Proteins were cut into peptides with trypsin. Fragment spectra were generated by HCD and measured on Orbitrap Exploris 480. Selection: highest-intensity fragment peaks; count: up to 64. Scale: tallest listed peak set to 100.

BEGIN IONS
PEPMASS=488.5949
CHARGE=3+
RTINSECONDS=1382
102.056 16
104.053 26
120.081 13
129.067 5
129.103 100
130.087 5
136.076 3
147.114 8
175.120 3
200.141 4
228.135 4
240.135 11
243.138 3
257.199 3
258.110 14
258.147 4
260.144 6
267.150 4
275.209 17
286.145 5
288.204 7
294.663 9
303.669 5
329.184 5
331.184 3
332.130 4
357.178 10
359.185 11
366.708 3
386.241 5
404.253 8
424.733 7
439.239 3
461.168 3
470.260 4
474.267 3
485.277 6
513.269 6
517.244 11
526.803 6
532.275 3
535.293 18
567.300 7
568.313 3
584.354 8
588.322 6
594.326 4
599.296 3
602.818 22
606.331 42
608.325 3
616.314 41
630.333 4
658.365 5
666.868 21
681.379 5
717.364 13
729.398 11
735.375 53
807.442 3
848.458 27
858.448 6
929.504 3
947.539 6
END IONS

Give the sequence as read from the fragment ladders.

The precursor m/z of 488.5949 at charge 3+ translates to a neutral mass of 1462.763 Da.

y series read C-terminus first; origin at water plus a proton (19.018):
y1 147.114: +128.096 = K
y2 275.209: +128.095 = K
y3 404.253: +129.044 = E
y4 535.293: +131.040 = M
y5 606.331: +71.038 = A
y6 735.375: +129.044 = E
y7 848.458: +113.083 = L/I
Step from the last y ion to MH+: 615.31 = residues left unassigned

The b ions, taken from the N-terminus, build up from a proton (1.007):
b2 260.144: +259.137 = a gap that may be K + M (this step gives no order)
b3 331.184: +71.040 = A
b? 517.244: +186.060 = a gap that may be W, or A + D, or E + G (this step gives no order)
b? 616.314: +99.070 = V
b? 729.398: +113.084 = L/I
b? 858.448: +129.050 = E

Together the steps give [259.137]A[186.060]VLEAMEKK, with each open stretch written as its mass. I and L are not distinguished.

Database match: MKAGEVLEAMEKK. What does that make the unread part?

259.137 Da is MK, whose residues add up to 259.135.
186.060 Da is GE, whose residues add up to 186.064.
Calculated mass 1462.752 Da; observed 1462.763 Da.

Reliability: 99%
Marked peaks:
y1+: 147.11
y2+: 275.21
y3+: 404.25
y4+: 535.29
y5+: 606.33
y5++: 303.67
y6+: 735.38
y7+: 848.46
y7++: 424.73
y8++: 474.27
y10++: 567.30
y11++: 602.82
y12++: 666.87
b2+: 260.14
b3+: 331.18
b5+: 517.24
b6+: 616.31
b7+: 729.40
b8+: 858.45
y1-H2O+: 129.10
y1-NH3+: 130.09
y2-H2O+: 257.20
y3-H2O+: 386.24
y5-H2O+: 588.32
y5-H2O++: 294.66
y6-H2O+: 717.36
y6-H2O++: 359.19
int. AG: 129.07
int. KA: 200.14
int. EK-H2O: 240.14
int. AGE: 258.11
int. EK: 258.15
int. EAM: 332.13
int. AGEV: 357.18
imm(E): 102.06
imm(M): 104.05